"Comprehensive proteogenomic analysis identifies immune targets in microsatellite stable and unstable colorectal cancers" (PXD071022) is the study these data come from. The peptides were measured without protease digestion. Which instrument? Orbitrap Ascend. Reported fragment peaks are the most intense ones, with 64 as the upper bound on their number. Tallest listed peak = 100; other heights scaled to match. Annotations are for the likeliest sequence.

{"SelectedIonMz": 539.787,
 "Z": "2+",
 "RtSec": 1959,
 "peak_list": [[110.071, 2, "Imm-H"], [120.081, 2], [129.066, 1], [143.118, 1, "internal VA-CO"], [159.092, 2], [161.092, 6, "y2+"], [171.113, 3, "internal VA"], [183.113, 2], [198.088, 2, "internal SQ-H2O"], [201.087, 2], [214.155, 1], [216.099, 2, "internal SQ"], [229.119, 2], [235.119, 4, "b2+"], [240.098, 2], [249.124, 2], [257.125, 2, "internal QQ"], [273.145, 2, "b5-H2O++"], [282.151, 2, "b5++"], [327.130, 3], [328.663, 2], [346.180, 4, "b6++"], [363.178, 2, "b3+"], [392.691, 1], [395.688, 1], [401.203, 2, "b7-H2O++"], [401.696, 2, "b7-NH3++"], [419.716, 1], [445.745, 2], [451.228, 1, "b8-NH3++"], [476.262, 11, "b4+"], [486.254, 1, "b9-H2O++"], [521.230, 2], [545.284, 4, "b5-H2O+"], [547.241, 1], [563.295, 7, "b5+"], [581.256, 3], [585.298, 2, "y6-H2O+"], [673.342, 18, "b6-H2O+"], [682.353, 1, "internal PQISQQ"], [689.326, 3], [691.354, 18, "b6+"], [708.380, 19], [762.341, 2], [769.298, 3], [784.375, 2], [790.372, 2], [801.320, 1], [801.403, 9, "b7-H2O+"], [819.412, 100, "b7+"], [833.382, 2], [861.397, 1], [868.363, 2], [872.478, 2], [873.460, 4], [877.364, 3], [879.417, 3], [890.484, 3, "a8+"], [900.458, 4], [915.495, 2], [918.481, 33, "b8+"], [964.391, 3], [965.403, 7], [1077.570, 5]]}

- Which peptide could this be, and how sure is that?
  HPQISQQVAA
Posterior probability: 99%
Close rivals: none

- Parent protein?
  Probable E3 ubiquitin-protein ligase HERC4 (HERC4, Q5GLZ8), residues 475 to 484.

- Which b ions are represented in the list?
  b2, b3, b4, b5, b6, b7 and b8.

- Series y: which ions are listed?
  y2.

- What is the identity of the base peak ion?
  The peak at m/z 819.412 is assigned to b7+, which represents the first 7 residues (HPQISQQ), charge 1+.